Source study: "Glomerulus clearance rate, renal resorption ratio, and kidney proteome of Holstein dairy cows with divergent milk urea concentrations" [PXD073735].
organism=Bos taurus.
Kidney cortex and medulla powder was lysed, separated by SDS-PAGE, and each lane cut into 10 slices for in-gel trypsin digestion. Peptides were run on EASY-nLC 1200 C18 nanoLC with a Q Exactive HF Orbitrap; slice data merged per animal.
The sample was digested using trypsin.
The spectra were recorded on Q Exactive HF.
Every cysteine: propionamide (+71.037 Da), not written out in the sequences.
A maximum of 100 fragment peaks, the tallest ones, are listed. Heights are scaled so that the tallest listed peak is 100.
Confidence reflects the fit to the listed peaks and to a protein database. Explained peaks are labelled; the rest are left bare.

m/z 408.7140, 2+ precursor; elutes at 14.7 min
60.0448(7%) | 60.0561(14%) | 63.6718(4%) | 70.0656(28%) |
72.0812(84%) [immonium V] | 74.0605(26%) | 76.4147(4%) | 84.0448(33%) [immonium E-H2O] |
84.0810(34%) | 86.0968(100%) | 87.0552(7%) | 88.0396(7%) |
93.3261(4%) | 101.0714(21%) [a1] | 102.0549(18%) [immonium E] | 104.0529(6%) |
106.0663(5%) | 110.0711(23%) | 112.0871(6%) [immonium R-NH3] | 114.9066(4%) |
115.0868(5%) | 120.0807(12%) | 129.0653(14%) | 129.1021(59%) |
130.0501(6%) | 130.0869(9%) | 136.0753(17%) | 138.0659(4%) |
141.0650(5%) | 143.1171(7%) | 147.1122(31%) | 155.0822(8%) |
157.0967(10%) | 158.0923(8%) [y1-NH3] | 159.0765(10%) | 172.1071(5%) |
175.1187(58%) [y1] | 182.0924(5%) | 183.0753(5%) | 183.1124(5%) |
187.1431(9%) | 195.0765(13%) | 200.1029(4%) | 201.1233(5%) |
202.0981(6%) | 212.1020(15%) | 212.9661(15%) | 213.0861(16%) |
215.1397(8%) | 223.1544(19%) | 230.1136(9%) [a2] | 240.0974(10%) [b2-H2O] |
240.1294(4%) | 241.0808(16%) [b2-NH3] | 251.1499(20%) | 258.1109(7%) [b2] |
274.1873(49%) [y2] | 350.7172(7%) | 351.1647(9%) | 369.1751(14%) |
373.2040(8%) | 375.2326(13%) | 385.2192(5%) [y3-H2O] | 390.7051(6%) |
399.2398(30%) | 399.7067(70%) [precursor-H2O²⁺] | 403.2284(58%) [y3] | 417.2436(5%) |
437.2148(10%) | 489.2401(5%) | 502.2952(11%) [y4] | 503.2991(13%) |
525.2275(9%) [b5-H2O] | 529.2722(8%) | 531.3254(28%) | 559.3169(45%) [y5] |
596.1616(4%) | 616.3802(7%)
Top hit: QEGVEVR (confidence 0.98)
PTMs: none
Calculated monoisotopic mass: 815.4137 Da
Precursor mass error: -0.3 ppm
From protein: UDP-glucuronic acid decarboxylase 1 (UXS1, A0AAA9T394)
Organism: Bos taurus